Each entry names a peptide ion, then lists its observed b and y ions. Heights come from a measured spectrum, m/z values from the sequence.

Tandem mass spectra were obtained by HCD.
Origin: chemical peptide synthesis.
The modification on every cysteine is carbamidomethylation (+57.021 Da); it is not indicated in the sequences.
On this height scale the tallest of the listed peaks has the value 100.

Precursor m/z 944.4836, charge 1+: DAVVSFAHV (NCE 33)
187.07 16 b2+
255.15 100 y2+
286.14 52 b3+
326.18 30 y3+
385.21 15 b4+
472.24 11 b5+
473.25 12 y4+
560.28 27 y5+
619.31 4 b6+
659.35 10 y6+
690.35 7 b7+
758.42 3 y7+
827.40 11 b8+
829.46 3 y8+

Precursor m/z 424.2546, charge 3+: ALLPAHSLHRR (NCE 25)
175.12 3 y1+
185.13 17 b2+
298.21 2 b3+
331.22 1 y2+
334.70 1 y5++
403.23 1 y6++
438.75 4 y7++
487.28 100 y8++
543.82 42 y9++
581.36 1 y4+
600.36 4 y10++

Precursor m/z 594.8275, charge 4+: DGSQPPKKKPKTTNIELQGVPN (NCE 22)
133.06 2 y1+
230.11 100 y2+
260.09 1 b3+
329.18 1 y3+
388.15 1 b4+
483.77 1 b9++
514.26 1 y5+
583.99 2 b16+++
621.68 2 b17+++
627.35 1 y6+
664.37 11 b18+++
683.38 56 b19+++
716.40 79 b20+++
810.96 1 b15++
875.48 2 b16++
932.02 3 b17++
996.05 1 b18++
1024.56 23 b19++